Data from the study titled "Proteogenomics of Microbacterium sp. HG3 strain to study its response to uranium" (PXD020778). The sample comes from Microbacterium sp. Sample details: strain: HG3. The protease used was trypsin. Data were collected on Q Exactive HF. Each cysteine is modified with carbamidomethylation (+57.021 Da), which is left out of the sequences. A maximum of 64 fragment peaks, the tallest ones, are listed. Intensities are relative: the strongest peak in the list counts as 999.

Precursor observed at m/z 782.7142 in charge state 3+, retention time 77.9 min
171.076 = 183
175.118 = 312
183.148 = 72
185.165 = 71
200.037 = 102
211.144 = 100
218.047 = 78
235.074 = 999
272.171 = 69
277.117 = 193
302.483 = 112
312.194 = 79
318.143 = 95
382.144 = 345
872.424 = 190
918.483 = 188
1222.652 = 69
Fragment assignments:
235.074 b2
382.144 b3
175.118 y1
277.117 FE internal
918.483 y16^2+
171.076 b2-CH4SO
211.144 PI internal
318.143 b3-CH4SO
312.194 PIT internal
183.148 PI-CO internal
Candidates, best first:
  SM[Oxidation]FEPITPGGFRVPNTNFYR, probability 60%
Precursor neutral mass: 2345.121 Da